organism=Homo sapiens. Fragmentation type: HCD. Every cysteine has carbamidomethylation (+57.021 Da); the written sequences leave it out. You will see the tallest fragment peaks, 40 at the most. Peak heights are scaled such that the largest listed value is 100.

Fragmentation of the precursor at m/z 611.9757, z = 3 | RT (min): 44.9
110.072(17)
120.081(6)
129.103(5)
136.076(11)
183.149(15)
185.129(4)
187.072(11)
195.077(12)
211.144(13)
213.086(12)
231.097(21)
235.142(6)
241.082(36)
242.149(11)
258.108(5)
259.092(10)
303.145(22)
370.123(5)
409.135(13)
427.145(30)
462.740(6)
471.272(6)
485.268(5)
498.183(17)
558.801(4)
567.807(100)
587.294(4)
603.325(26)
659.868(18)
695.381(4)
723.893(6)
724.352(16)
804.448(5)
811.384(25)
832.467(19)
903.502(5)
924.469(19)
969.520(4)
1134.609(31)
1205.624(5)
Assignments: 303.145 [y2]; 587.294 [y5]; 724.352 [y6]; 811.384 [y7]; 924.469 [y8]; 462.740 [y8²⁺]; 1134.609 [y10]; 567.807 [y10²⁺]; 603.325 [y11²⁺]; 659.868 [y12²⁺]; 695.381 [y13²⁺]; 723.893 [y14²⁺]; 259.092 [b2]; 558.801 [y10-H2O²⁺]; 241.082 [b2-H2O]; 370.123 [b3-H2O]; 427.145 [b4-H2O]; 498.183 [b5-H2O]; 231.097 [a2]; 183.149 [int(PL-CO)]; 185.129 [int(AL)]; 187.072 [int(EG)]; 211.144 [int(PL)]; 242.149 [int(GAL)]; 258.108 [int(EGA)]; 110.072 [imm. H]; 120.081 [imm. F]
Peptide call: EEEGALAPLLSHGQVHF, 99%
Mods: none | Formula: C82H124N22O26 | Calculated mass: 1832.9057 Da | Error: -0.2 ppm | Matched intensity: 81% | Protein: AP-1 complex subunit mu-2 (AP1M2, Q9Y6Q5) | Residues: 41-57 | Organism: Homo sapiens | Measured neutral mass: 1832.905 Da